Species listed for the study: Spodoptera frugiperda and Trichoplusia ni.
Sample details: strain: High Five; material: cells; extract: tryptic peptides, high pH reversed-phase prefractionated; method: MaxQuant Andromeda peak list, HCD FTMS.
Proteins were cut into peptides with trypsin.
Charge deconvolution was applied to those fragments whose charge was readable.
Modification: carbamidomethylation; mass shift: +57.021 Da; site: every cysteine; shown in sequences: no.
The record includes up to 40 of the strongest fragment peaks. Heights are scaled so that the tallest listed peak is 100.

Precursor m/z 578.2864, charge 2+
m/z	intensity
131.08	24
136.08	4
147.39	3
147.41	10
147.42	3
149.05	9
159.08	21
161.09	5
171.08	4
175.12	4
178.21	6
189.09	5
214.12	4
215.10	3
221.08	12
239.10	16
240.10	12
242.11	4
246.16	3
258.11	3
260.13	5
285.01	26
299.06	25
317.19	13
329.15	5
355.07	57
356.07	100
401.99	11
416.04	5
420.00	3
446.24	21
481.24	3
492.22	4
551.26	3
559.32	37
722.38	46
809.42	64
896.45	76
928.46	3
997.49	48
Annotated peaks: 175.12 [y1], 246.16 [y2], 317.19 [y3], 446.24 [y4], 559.32 [y5], 722.38 [y6], 809.42 [y7], 896.45 [y8], 997.49 [y9], 159.08 [b2], 260.13 [b3], 242.11 [b3-H2O], 329.15 [b4-H2O], 131.08 [a2], 161.09 [TS-CO internal], 171.08 [TS-H2O internal], 189.09 [TS internal], 136.08 [imm. Y]
Candidates:
1. SATSSYLEAAR: 99%
Mods: none | Chemical formula: C48H78N14O19 | Theoretical neutral mass: 1154.5568 Da | Mass error: +1.3 ppm | Bond coverage: 9 of 10 | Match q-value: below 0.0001 | Measured neutral mass: 1154.558 Da | Order not shown by the fragments: S1-A2